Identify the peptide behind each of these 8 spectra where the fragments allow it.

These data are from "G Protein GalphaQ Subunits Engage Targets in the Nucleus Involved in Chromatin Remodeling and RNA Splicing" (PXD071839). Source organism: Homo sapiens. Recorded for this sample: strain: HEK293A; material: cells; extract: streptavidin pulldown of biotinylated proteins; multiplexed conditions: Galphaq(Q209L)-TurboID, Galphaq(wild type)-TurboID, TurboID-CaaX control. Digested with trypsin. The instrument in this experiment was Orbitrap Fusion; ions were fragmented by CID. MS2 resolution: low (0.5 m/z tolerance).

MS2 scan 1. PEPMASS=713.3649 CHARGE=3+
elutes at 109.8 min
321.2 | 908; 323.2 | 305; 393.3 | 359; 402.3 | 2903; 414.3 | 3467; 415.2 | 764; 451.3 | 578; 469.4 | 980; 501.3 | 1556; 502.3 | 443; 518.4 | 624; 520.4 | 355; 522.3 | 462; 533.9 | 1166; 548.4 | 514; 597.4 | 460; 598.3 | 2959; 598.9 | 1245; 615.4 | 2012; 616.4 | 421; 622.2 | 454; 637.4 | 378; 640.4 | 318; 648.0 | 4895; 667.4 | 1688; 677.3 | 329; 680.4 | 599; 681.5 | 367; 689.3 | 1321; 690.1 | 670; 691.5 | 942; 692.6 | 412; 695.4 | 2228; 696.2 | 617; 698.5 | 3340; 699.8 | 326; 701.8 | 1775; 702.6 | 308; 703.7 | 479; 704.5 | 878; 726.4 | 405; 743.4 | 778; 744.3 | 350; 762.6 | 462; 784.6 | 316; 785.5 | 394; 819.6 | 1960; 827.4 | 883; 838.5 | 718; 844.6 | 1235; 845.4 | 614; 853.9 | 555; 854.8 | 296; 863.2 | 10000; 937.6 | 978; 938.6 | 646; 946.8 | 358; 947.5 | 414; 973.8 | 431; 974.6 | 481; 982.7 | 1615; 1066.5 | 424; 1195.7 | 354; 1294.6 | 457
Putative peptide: [+304.2071]-DDGVFVQ[+0.9840]EVTQNSPAAR (98%)
Modifications: a TMTpro tag on the N-terminus and deamidation on Q7
Calculated mass: 2137.0612 Da
Bonds covered: 11 of 16
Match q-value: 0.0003
Fragment annotation: 414.3 -> y4 | 415.2 -> y4 13C | 469.4 -> b6++ | 501.3 -> y5 | 502.3 -> y5 13C | 533.9 -> b7++ | 597.4 -> y6-H2O | 598.3 -> b8++ or y6-NH3 | 615.4 -> y6 | 616.4 -> y6 13C | 648.0 -> b9++ | 689.3 -> b10-H2O++ | 691.5 -> b4 | 692.6 -> b4 13C | 698.5 -> b10++ | 726.4 -> y7-NH3 | 743.4 -> y7 | 744.3 -> y7 13C | 762.6 -> b11++ | 819.6 -> b12++ | 838.5 -> b5 | 844.6 -> y8 | 845.4 -> y8 13C | 853.9 -> b13-H2O++ | 863.2 -> b13++ | 937.6 -> b6 | 938.6 -> b6 13C | 982.7 -> b16++ | 1066.5 -> b7 | 1195.7 -> b8 | 1294.6 -> b9

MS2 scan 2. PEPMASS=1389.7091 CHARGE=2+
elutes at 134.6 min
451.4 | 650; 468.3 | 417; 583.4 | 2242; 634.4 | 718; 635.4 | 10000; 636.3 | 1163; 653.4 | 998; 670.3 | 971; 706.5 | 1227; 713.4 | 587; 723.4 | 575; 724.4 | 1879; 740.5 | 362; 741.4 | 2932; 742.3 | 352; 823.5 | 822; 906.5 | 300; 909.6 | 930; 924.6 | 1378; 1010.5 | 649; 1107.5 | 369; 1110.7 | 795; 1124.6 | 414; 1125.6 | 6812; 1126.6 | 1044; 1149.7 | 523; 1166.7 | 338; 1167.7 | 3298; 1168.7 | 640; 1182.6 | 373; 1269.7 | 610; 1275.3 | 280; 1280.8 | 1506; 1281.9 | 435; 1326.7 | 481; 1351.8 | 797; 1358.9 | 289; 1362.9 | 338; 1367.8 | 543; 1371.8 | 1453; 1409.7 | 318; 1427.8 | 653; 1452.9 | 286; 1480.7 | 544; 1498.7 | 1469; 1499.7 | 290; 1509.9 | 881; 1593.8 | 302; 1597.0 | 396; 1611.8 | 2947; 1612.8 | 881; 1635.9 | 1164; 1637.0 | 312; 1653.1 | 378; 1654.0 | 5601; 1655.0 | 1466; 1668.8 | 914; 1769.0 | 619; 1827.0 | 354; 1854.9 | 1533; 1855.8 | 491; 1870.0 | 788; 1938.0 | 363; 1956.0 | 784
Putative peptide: [+304.2071]-YDSAPATDGSGTALGWTVAW[+15.9949]K[+304.2071] (90%)
Modifications: a TMTpro tag on the N-terminus, oxidation on W20 and a TMTpro tag on K21
Calculated mass: 2777.4158 Da
Bonds covered: 19 of 20
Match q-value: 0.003
Fragment annotation: 451.4 -> y1 | 468.3 -> b1 | 583.4 -> b2 | 635.4 -> y2-H2O | 653.4 -> y2 | 670.3 -> b3 | 706.5 -> y3-H2O | 713.4 -> a4 | 723.4 -> b4-H2O | 724.4 -> y3 | 741.4 -> b4 | 742.3 -> b4 13C | 823.5 -> y4 | 906.5 -> y5-H2O | 909.6 -> b6 | 924.6 -> y5 | 1010.5 -> b7 | 1107.5 -> b8-H2O | 1110.7 -> y6 | 1125.6 -> b8 | 1126.6 -> b8 13C | 1149.7 -> y7-H2O | 1167.7 -> y7 | 1168.7 -> y7 13C | 1182.6 -> b9 | 1269.7 -> b10 | 1280.8 -> y8 | 1281.9 -> y8 13C | 1326.7 -> b11 | 1351.8 -> y9 | 1409.7 -> b12-H2O | 1427.8 -> b12 | 1452.9 -> y10 | 1480.7 -> b13-H2O | 1498.7 -> b13 | 1499.7 -> b13 13C | 1509.9 -> y11 | 1593.8 -> b14-H2O | 1597.0 -> y12 | 1611.8 -> b14 | 1612.8 -> b14 13C | 1635.9 -> y13-H2O | 1654.0 -> y13 | 1655.0 -> y13 13C | 1668.8 -> b15 | 1769.0 -> y14 | 1827.0 -> a16 | 1854.9 -> b16 | 1855.8 -> b16 13C | 1870.0 -> y15 | 1938.0 -> b17-H2O | 1956.0 -> b17

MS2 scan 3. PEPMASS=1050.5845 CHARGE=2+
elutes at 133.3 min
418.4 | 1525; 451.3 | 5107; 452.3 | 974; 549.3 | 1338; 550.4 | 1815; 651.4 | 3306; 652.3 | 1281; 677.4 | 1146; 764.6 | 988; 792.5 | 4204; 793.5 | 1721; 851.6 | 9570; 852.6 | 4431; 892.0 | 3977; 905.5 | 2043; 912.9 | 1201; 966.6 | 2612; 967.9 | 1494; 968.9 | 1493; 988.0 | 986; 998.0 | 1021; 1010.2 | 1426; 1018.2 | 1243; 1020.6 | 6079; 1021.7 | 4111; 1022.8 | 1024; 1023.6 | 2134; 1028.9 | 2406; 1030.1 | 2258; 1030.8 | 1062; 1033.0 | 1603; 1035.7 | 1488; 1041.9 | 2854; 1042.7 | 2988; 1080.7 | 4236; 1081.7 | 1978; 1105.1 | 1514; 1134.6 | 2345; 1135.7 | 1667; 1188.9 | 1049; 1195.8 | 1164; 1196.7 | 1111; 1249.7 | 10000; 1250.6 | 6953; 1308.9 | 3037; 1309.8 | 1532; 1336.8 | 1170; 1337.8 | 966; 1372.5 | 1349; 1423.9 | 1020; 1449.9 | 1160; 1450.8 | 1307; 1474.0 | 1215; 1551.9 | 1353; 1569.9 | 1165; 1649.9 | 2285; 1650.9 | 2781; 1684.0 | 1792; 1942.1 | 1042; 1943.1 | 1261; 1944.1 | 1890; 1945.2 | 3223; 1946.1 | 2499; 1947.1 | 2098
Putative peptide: [+304.2071]-LMQDLDNN[+0.9840]SITVK[+304.2071] (99%)
Modifications: a TMTpro tag on the N-terminus, deamidation on N8 and a TMTpro tag on K13
Calculated mass: 2099.1430 Da
Bonds covered: 12 of 12
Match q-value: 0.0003
Fragment annotation: 418.4 -> b1 | 451.3 -> y1 | 452.3 -> y1 13C | 549.3 -> b2 | 550.4 -> y2 | 651.4 -> y3 | 652.3 -> y3 13C | 677.4 -> b3 | 764.6 -> y4 | 792.5 -> b4 | 793.5 -> b4 13C | 851.6 -> y5 | 852.6 -> y5 13C | 905.5 -> b5 | 966.6 -> y6 | 1020.6 -> b6 | 1021.7 -> b6 13C | 1041.9 -> precursor-H2O++ | 1080.7 -> y7 | 1081.7 -> y7 13C | 1134.6 -> b7 | 1135.7 -> b7 13C | 1195.8 -> y8 | 1249.7 -> b8 | 1250.6 -> b8 13C | 1308.9 -> y9 | 1309.8 -> y9 13C | 1336.8 -> b9 | 1337.8 -> b9 13C | 1423.9 -> y10 | 1449.9 -> b10 | 1450.8 -> b10 13C | 1551.9 -> y11 | 1649.9 -> b12 | 1650.9 -> b12 13C

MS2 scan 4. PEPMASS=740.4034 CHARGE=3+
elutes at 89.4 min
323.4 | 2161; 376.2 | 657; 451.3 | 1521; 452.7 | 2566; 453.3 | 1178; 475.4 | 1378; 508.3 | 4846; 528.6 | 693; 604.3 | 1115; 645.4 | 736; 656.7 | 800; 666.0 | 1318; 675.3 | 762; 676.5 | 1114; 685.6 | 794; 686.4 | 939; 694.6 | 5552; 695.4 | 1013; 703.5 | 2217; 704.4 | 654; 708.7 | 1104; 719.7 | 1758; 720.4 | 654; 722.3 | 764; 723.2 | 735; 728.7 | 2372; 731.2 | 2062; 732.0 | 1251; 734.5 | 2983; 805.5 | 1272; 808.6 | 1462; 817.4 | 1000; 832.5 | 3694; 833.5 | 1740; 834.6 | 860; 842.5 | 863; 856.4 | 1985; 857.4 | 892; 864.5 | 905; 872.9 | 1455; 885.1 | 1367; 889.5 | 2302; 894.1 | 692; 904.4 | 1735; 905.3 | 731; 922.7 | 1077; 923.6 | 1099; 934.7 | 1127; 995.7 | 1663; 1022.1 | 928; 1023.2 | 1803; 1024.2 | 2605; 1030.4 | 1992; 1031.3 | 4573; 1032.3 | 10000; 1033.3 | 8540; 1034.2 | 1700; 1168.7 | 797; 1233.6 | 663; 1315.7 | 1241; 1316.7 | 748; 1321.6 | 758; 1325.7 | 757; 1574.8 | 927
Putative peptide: [+304.2071]-AVEVQ[+0.9840]GPSLESGDHGK[+304.2071] (98%)
Modifications: a TMTpro tag on the N-terminus, deamidation on Q5 and a TMTpro tag on K16
Calculated mass: 2218.1727 Da
Bonds covered: 12 of 15
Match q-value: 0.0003
Fragment annotation: 323.4 -> y3++ | 376.2 -> b1 | 451.3 -> y1 | 452.7 -> y6++ | 475.4 -> b2 | 508.3 -> y2 | 604.3 -> b3 | 645.4 -> y3 | 666.0 -> y10++ | 694.6 -> y11++ | 703.5 -> b4 | 704.4 -> b4 13C | 734.5 -> precursor-H2O+++ | 808.6 -> y13++ | 817.4 -> y5 | 832.5 -> b5 | 833.5 -> b5 13C | 856.4 -> b14++ | 872.9 -> y14++ | 885.1 -> b15++ | 889.5 -> b6 | 904.4 -> y6 | 905.3 -> y6 13C | 922.7 -> y15++ | 1168.7 -> b9-H2O | 1233.6 -> y9 | 1315.7 -> b10 | 1316.7 -> b10 13C | 1574.8 -> b13

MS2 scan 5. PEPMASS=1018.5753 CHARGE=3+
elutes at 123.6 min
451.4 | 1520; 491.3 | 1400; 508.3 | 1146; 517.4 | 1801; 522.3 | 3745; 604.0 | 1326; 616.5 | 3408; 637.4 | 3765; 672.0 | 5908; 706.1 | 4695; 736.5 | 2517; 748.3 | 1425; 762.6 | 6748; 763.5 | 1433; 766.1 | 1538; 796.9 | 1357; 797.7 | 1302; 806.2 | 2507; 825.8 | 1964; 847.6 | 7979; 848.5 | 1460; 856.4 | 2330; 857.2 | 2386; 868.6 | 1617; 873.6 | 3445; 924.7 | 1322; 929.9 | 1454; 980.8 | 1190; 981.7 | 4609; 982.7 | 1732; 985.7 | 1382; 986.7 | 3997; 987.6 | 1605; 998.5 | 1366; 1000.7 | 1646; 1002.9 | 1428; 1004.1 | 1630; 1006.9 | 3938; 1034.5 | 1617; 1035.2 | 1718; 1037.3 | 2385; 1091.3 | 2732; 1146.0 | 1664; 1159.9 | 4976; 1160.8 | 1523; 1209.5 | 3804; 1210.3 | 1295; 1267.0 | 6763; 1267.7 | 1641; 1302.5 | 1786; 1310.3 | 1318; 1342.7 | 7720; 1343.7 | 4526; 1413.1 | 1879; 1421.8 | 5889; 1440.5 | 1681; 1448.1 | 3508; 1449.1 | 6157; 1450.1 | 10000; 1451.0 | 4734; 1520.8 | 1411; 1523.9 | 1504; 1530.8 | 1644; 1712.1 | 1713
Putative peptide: [+304.2071]-MK[+304.2071]LPQFGISTPGSDLHVN[+0.9840]AK[+304.2071] (99%)
Modifications: a TMTpro tag on the N-terminus, a TMTpro tag on K2, deamidation on N18 and a TMTpro tag on K20
Calculated mass: 3052.7201 Da
Bonds covered: 13 of 19
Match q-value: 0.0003
Fragment annotation: 451.4 -> y1 | 522.3 -> y2 | 604.0 -> b5++ | 637.4 -> y3 | 672.0 -> y10++ | 706.1 -> b7++ | 736.5 -> y4 | 762.6 -> b8++ | 766.1 -> y12++ | 806.2 -> b9++ | 847.6 -> b10-H2O++ | 856.4 -> b10++ or y5-NH3 | 868.6 -> b2 | 873.6 -> y5 | 924.7 -> y15++ or b12-H2O++ | 981.7 -> b3 | 982.7 -> b3 13C | 986.7 -> y6 | 987.6 -> y6 13C | 1034.5 -> b14++ | 1037.3 -> y17++ | 1091.3 -> b15++ | 1159.9 -> b16++ | 1209.5 -> b17++ | 1267.0 -> b18++ | 1302.5 -> b19++ | 1342.7 -> y10 | 1343.7 -> y10 13C | 1523.9 -> b8 | 1530.8 -> y12 | 1712.1 -> b10

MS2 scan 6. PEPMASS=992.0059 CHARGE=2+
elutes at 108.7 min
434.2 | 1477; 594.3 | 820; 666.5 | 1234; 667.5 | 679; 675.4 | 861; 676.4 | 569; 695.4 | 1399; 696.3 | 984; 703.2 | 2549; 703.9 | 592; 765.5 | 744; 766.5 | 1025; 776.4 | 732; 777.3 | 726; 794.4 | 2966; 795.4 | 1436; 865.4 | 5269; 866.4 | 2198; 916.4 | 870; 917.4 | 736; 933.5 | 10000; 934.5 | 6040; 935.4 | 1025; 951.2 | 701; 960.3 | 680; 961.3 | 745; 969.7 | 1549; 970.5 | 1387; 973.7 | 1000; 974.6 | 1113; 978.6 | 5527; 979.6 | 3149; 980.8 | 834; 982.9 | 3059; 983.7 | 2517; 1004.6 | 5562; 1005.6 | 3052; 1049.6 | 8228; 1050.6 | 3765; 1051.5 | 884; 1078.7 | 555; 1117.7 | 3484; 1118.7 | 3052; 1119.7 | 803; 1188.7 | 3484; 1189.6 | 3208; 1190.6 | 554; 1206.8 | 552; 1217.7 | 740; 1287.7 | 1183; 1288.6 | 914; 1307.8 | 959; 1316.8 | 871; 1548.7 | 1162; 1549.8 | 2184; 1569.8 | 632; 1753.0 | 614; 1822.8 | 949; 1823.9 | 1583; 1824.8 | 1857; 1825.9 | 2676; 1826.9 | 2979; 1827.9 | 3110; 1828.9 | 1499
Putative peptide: [+304.2071]-EC[+57.0215]TVALAPNFTANNR via the M+1 peak (35%); or [+304.2071]-EC[+57.0215]TVALAPNFTANN[+0.9840]R (30%); or [+304.2071]-EC[+57.0215]TVALAPN[+0.9840]FTANNR (15%); or [+304.2071]-EC[+57.0215]TVALAPNFTAN[+0.9840]NR (5%); or another sequence or form (15%)
Fragment annotation (top candidate): 434.2 -> b1 | 594.3 -> b2 | 695.4 -> b3 | 766.5 -> a4 | 776.4 -> b4-H2O | 794.4 -> b4 | 795.4 -> b4 13C | 865.4 -> b5 | 866.4 -> b5 13C | 916.4 -> y8-NH3 | 933.5 -> y8 | 934.5 -> y8 13C | 978.6 -> b6 | 979.6 -> b6 13C | 982.9 -> precursor-H2O++ | 1004.6 -> y9 | 1005.6 -> y9 13C | 1049.6 -> b7 | 1050.6 -> b7 13C | 1117.7 -> y10 | 1118.7 -> y10 13C | 1188.7 -> y11 | 1189.6 -> y11 13C | 1287.7 -> y12 | 1288.6 -> y12 13C | 1548.7 -> y14

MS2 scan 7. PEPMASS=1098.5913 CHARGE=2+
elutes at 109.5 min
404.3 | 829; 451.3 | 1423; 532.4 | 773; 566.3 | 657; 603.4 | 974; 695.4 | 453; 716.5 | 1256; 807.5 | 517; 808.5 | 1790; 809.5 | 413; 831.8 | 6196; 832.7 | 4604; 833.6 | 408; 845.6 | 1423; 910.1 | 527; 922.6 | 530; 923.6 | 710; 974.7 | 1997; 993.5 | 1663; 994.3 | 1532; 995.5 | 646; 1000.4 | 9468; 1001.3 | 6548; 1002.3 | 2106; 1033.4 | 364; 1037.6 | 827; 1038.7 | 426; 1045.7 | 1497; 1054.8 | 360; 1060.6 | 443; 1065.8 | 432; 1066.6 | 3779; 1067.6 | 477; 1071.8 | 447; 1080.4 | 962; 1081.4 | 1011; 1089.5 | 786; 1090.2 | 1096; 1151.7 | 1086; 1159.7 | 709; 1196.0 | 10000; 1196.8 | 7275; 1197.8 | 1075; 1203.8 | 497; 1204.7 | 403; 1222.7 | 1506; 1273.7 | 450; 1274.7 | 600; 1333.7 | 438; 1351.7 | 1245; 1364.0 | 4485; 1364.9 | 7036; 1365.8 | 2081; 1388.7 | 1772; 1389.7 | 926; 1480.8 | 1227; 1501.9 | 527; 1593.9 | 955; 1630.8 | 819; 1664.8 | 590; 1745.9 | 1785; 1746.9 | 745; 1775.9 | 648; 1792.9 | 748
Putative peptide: [+304.2071]-VQALEEANNDLEN[+0.9840]K[+304.2071] (99%)
Modifications: a TMTpro tag on the N-terminus, deamidation on N13 and a TMTpro tag on K14
Calculated mass: 2195.1567 Da
Bonds covered: 13 of 13
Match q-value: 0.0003
Fragment annotation: 404.3 -> b1 | 451.3 -> y1 | 532.4 -> b2 | 566.3 -> y2 | 603.4 -> b3 | 695.4 -> y3 | 716.5 -> b4 | 808.5 -> y4 | 809.5 -> y4 13C | 845.6 -> b5 | 923.6 -> y5 | 974.7 -> b6 | 1037.6 -> y6 | 1038.7 -> y6 13C | 1045.7 -> b7 | 1089.5 -> precursor-H2O++ | 1151.7 -> y7 | 1159.7 -> b8 | 1222.7 -> y8 | 1273.7 -> b9 | 1333.7 -> y9-H2O | 1351.7 -> y9 | 1388.7 -> b10 | 1389.7 -> b10 13C | 1480.8 -> y10 | 1501.9 -> b11 | 1593.9 -> y11 | 1630.8 -> b12 | 1664.8 -> y12 | 1745.9 -> b13 | 1746.9 -> b13 13C | 1775.9 -> y13-NH3 | 1792.9 -> y13

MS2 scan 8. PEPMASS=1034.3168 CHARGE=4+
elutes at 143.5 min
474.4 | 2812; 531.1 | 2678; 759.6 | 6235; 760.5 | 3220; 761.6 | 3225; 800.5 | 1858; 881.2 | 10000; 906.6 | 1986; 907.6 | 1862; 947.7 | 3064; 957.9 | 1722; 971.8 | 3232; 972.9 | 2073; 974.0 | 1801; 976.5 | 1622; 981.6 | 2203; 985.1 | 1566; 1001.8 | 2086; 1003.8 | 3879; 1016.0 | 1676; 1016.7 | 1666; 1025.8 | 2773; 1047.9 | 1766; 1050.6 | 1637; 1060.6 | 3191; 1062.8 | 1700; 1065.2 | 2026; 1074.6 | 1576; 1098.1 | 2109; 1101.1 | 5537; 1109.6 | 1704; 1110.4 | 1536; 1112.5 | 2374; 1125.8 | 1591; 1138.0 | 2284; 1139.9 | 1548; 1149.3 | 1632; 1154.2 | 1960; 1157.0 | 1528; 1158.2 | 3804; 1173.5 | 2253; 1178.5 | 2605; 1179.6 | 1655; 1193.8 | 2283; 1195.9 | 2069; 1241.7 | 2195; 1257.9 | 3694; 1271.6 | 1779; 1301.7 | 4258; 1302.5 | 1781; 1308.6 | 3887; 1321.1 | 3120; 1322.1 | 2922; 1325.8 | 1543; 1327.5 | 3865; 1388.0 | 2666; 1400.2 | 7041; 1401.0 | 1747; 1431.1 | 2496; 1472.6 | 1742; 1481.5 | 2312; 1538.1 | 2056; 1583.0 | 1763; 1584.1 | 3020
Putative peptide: [+304.2071]-INTQWLLTSGTTEANAWK[+304.2071]STLVGHDTFTK[+304.2071] via the M+1 peak (40%); or [+304.2071]-INTQWLLTSGTTEAN[+0.9840]AWK[+304.2071]STLVGHDTFTK[+304.2071] (30%); or another sequence or form (30%)
The 1 Da shift has two readings: isotope or deamidation.
Fragment annotation (top candidate): 761.6 -> b4 | 800.5 -> y4 | 947.7 -> b5 | 971.8 -> y12++ | 1003.8 -> b16++ | 1060.6 -> b6 | 1109.6 -> y7 | 1401.0 -> b10-H2O